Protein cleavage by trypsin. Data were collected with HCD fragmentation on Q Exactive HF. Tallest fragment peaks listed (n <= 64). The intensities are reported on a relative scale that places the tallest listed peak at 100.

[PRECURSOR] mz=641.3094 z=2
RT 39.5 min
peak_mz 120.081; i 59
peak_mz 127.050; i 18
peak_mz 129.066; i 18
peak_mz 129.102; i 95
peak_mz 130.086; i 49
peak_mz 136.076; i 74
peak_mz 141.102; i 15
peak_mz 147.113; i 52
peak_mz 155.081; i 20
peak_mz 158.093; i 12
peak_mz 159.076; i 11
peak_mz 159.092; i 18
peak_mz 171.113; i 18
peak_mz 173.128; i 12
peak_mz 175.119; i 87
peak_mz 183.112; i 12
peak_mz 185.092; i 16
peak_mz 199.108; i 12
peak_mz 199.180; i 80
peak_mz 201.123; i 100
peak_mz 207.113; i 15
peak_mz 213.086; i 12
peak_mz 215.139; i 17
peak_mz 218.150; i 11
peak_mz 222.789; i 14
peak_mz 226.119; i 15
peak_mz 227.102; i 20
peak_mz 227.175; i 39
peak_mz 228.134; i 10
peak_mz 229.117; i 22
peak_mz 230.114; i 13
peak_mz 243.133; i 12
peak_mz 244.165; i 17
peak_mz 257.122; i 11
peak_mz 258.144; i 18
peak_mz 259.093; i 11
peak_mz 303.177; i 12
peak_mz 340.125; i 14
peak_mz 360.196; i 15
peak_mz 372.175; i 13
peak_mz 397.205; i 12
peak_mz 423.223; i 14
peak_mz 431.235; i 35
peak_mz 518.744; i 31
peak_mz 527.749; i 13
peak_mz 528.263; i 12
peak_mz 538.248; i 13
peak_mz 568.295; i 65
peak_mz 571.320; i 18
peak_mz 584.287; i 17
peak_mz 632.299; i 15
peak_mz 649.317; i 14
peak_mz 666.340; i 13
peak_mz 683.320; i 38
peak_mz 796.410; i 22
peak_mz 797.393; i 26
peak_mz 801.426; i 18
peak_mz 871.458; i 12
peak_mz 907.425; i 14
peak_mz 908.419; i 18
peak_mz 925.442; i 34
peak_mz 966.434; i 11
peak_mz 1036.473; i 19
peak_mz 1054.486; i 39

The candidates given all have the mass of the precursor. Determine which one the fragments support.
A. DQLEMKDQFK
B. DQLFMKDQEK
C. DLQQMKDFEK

DLQQMKDFEK, candidate C. Counting the matched b and y ions gives 3 for A, 2 for B and 7 for C.

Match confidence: very high
Peaks accounted for: 120.081: Imm-F | 129.102: y1-H2O | 130.086: y1-NH3 | 147.113: y1 | 201.123: a2 | 229.117: b2 | 258.144: y2-H2O | 423.223: y3 | 518.744: y8-NH3^2 | 538.248: y4 | 632.299: parent-H2O^2 | 649.317: y5-NH3 | 666.340: y5 | 797.393: y6 | 907.425: y7-H2O | 908.419: y7-NH3 | 925.442: y7 | 1036.473: y8-NH3
Likely also present: LLEELDHAANR [z=2] - 175.119: y1 | 227.175: b2 | 360.196: y3 | 431.235: y4 | 568.295: y5 | 683.320: y6 | 1054.486: y9